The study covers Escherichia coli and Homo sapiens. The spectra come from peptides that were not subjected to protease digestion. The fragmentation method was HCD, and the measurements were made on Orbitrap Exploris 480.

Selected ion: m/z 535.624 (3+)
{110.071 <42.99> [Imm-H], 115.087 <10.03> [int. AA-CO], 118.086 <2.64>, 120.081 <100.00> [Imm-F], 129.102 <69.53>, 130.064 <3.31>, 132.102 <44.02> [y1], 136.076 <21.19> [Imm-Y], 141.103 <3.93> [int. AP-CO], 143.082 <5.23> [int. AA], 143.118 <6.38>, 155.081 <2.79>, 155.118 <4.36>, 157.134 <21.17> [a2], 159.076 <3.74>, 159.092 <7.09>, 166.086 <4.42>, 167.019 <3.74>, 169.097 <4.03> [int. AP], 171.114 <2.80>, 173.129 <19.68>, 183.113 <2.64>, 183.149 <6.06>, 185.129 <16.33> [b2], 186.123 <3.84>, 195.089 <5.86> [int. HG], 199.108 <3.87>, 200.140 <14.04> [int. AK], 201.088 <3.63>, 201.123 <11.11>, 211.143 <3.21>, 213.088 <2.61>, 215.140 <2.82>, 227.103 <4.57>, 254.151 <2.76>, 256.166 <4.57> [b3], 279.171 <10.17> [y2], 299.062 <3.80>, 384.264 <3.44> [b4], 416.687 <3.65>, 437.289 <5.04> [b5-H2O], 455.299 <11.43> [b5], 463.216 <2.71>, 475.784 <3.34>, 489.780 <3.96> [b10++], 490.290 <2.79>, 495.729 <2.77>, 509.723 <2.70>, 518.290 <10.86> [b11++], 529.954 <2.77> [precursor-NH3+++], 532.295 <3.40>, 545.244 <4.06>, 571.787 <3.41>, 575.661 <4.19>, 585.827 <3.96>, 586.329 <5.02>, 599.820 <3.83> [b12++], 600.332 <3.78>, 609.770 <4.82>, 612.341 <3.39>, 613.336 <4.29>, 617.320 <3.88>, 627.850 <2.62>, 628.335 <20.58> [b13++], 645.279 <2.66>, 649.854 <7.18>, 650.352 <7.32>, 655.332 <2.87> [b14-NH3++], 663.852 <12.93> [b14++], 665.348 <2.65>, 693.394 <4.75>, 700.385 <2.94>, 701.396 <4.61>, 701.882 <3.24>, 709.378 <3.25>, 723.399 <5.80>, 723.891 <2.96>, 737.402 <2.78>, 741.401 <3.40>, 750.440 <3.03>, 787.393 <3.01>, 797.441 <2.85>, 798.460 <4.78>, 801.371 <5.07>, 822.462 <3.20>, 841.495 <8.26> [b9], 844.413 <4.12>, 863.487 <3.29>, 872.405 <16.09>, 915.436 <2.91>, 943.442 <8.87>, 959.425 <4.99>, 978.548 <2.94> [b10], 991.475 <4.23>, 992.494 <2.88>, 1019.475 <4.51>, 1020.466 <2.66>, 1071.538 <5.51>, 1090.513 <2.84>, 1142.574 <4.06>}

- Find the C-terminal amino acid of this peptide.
  Leucine or isoleucine, L/I.

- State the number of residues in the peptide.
  Its length is 16 residues.

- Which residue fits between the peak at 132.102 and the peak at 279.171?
  Gap 147.069: phenylalanine (F), residue mass 147.068.

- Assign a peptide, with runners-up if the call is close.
  ALAKAPFAAHGYGAFL
Chance of being right: 0.99

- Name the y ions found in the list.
  y1 and y2.